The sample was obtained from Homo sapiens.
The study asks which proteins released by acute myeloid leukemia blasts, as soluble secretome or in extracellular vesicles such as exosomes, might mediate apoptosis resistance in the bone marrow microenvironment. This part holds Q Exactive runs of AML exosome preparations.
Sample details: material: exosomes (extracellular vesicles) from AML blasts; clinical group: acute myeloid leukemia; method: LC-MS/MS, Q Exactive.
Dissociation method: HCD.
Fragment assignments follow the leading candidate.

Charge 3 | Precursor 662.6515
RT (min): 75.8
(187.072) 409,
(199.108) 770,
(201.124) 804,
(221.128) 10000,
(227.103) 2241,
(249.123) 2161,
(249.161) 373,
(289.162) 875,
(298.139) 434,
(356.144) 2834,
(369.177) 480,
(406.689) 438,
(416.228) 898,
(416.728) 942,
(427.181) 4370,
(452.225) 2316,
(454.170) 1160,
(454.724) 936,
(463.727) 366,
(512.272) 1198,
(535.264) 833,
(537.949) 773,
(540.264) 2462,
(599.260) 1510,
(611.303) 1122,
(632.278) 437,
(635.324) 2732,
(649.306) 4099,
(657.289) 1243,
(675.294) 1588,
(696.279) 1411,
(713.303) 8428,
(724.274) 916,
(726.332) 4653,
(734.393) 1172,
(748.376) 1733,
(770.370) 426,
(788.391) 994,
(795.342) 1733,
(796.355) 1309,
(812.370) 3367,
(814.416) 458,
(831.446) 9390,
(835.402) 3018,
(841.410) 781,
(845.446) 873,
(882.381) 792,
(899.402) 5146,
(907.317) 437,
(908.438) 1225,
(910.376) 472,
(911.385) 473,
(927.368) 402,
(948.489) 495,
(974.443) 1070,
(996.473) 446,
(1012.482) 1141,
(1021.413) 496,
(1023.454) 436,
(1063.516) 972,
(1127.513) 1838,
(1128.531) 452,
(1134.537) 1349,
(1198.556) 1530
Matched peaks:
m/z 289.162: y2
m/z 452.225: y3
m/z 599.260: y4
m/z 713.303: y5
m/z 812.370: y6
m/z 406.689: y6++
m/z 899.402: y7
m/z 1012.482: y8
m/z 1127.513: y9
m/z 1198.556: y10
m/z 249.123: b2
m/z 675.294: b6
m/z 974.443: b9
m/z 535.264: y4-CH4SO
m/z 649.306: y5-CH4SO
m/z 696.279: y5-NH3
m/z 748.376: y6-CH4SO
m/z 795.342: y6-NH3
m/z 835.402: y7-CH4SO
m/z 882.381: y7-NH3
m/z 948.489: y8-CH4SO
m/z 1063.516: y9-CH4SO
m/z 657.289: b6-H2O
m/z 770.370: b7-H2O
m/z 841.410: b8-H2O
m/z 221.128: a2
m/z 187.072: AD internal
m/z 199.108: PE-CO internal
m/z 201.124: LS internal
m/z 227.103: PE internal
m/z 356.144: PEE internal
m/z 427.181: PEEA internal
m/z 540.264: PEEAI internal
m/z 611.303: PEEAIA internal
Best hit: TFPEEAIADLSVNM(ox)YNR
How sure: very high
Elemental formula: C86H132N22O30S
Monoisotopic mass: 1984.9200 Da
Precursor error: +6.4 ppm
Protein's organism: Homo sapiens
Neutral mass: 1984.933 Da